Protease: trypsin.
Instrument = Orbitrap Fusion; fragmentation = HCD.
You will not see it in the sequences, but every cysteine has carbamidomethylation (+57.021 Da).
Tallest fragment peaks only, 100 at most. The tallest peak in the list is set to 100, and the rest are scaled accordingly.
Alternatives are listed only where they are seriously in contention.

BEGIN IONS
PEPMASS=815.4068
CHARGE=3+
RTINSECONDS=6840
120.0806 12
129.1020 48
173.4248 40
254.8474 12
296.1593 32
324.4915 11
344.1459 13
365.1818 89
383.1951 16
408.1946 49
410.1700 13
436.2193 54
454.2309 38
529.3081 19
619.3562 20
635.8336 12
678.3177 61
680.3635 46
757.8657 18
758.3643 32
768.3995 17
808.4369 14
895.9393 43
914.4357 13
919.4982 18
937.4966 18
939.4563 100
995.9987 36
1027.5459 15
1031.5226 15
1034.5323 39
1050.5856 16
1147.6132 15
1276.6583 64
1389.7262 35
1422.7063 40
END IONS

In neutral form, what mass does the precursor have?
2443.199 Da; that is (m/z − 1.00728) times 3.

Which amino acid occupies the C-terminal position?
K, that is, lysine.

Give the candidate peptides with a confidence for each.
(pyro)-QLASALSYLEDKDLVHGNVCTK
Assignment confidence: secure

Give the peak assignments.
y16(2+)	939.4563
b4-H2O	365.1818
y6	678.3177
b5-H2O	436.2193
y3	408.1946
y1-H2O	129.1020
y15(2+)	895.9393
b5	454.2309
y17(2+)	995.9987
b3	296.1593
y13(2+)	757.8657
b4	383.1951
y9	1027.5459
y18(2+)	1031.5226
y8	914.4357
y11(2+)	635.8336
Probably mixed in: QLIELDYLNPGSIR (2+), giving y5 529.3081, y8 919.4982, y9 1034.5323, y10 1147.6132, y11 1276.6583